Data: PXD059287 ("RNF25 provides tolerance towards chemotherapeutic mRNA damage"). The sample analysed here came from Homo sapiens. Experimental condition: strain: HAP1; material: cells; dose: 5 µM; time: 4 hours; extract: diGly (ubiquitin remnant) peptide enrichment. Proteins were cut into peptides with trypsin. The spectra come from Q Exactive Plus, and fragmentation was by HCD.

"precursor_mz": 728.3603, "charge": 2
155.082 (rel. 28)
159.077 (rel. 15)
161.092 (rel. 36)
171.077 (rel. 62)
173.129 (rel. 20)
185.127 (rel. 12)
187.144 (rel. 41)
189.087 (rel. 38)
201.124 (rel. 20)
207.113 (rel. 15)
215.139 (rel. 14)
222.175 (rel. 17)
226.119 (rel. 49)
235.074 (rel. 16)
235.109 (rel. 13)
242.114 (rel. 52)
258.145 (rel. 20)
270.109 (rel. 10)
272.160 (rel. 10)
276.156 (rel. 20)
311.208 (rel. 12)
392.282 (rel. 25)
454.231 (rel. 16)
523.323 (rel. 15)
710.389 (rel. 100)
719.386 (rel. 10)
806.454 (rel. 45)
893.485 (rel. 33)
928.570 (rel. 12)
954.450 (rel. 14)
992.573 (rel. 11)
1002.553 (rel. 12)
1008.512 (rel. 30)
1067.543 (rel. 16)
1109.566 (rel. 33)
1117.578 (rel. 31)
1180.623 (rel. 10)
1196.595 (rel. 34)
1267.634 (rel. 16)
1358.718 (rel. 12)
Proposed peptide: TSASTDSPWMGLAK[Label:2H(4)] (0.99)
PTMs: a SILAC label on K14
Formula: C62H94[2H]4N16O22S
Theoretical neutral mass: 1454.7013 Da
Bond coverage: 9 of 13
From protein: Zinc finger FYVE domain-containing protein 1 (ZFYVE1, Q9HBF4)
Organism: Homo sapiens
Observed mass: 1454.706 Da
Order taken from the database: T1-S2, P8-W9, G11-L12, A13-K14
Assigned peaks:
- 222.175: y2
- 392.282: y4
- 523.323: y5
- 806.454: y7
- 893.485: y8
- 1008.512: y9
- 1109.566: y10
- 1196.595: y11
- 1267.634: y12
- 189.087: b2
- 171.077: b2-18
- 242.114: b3-18
- 161.092: a2
- 159.077: internal SA
- 185.127: internal LA